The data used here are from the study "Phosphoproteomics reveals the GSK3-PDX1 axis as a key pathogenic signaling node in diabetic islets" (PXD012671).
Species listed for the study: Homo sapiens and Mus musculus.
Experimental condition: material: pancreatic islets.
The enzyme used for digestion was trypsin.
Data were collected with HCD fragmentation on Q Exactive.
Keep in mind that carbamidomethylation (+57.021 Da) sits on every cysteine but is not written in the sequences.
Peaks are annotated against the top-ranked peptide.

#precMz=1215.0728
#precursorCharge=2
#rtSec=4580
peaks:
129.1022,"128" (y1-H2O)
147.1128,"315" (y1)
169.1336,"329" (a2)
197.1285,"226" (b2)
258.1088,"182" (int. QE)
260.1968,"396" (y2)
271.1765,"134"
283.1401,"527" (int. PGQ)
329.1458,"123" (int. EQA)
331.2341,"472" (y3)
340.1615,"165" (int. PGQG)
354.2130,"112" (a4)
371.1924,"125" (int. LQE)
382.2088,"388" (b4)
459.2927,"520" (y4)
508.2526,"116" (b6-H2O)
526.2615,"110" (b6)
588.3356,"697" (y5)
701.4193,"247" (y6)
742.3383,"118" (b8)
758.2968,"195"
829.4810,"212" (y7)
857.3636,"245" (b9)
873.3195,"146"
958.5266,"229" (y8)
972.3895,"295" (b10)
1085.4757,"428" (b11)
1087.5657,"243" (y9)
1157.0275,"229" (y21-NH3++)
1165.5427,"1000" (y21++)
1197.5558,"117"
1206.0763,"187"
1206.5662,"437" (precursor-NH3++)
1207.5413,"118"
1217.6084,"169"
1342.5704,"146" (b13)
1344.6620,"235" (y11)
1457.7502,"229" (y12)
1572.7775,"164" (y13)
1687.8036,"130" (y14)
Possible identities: {"VPGQGSSEDDLQEEEQIEQAIK": "secure"}
Calculated mass: 2428.1242 Da; Matched intensity: 90%; Bond coverage: 17 of 21; Taxon: Homo sapiens